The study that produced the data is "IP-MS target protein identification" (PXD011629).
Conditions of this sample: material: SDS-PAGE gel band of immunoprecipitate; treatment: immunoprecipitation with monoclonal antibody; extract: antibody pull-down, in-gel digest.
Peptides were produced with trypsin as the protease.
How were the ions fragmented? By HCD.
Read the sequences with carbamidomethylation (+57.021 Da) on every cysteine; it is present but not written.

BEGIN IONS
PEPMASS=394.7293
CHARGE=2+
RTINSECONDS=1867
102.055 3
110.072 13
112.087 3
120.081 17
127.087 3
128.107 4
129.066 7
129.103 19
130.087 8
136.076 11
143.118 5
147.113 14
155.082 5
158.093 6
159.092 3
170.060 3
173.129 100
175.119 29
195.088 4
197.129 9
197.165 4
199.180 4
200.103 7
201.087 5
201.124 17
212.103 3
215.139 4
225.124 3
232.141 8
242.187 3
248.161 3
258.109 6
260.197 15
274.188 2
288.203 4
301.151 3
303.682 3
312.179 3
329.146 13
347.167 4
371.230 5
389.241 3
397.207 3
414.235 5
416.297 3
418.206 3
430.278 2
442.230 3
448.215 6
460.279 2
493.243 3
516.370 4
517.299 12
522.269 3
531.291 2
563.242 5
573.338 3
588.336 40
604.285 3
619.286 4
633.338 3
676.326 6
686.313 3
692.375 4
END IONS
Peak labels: 102.055 (E immonium) | 129.066 (int. AG) | 129.103 (y1-H2O) | 130.087 (y1-NH3) | 147.113 (y1) | 173.129 (a2) | 200.103 (int. AGA) | 201.087 (int. AE) | 201.124 (b2) | 242.187 (y2-H2O) | 258.109 (int. GAE) | 260.197 (y2) | 329.146 (int. AGAE) | 371.230 (y3-H2O) | 389.241 (y3) | 460.279 (y4) | 517.299 (y5) | 588.336 (y6)
Peptide matches:
  SLAGAELK (99%)
Mods: none
Precursor mass error: +0.1 ppm
Bonds covered: 6 of 7
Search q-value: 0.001
Taxon: Homo sapiens
Precursor neutral mass: 787.444 Da
Order not shown by the fragments: S1-L2